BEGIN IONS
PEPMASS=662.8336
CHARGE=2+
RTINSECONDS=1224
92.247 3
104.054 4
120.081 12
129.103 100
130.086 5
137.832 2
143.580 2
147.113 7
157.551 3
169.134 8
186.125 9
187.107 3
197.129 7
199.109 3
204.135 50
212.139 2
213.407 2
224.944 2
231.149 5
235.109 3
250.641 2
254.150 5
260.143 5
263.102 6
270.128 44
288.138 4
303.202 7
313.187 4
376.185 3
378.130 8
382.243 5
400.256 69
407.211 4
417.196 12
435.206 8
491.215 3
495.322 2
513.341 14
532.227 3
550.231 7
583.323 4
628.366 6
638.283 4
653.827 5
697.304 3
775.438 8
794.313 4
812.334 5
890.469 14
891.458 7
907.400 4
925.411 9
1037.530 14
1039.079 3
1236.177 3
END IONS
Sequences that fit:
- (fo)-MKFDFDLPVGK (prob. 0.90)
PTMs: formylation on the N-terminus
Formula: C62H93N13O17S
Share of listed intensity explained: 91%
Residues whose order the peaks leave open: none
Ions assigned:
104.054 → imm. M
120.081 → imm. F
129.103 → y1-H2O
130.086 → y1-NH3
147.113 → y1
169.134 → internal PV-CO
186.125 → y2-H2O
187.107 → y2-NH3
197.129 → internal PV
204.135 → y2
235.109 → internal FD-CO
254.150 → internal PVG
260.143 → a2
263.102 → internal FD
270.128 → b2-H2O
288.138 → b2
303.202 → y3
376.185 → internal FDL
378.130 → internal DFD
382.243 → y4-H2O
400.256 → y4
407.211 → a3
417.196 → b3-H2O
435.206 → b3
491.215 → internal DFDL
513.341 → y5
532.227 → b4-H2O
550.231 → b4
583.323 → y10++
628.366 → y6
653.827 → parent-H2O++
697.304 → b5
775.438 → y7
794.313 → b6-H2O
812.334 → b6
890.469 → y8
907.400 → b7-H2O
925.411 → b7
1037.530 → y9

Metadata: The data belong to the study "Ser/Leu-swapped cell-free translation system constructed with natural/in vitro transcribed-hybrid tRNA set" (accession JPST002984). Experimental condition: organism: none (cell-free translation system, Escherichia coli components); material: cell-free translation products (peptides). The protease used was trypsin. The mass spectrometer used was Q Exactive, with HCD as the fragmentation method.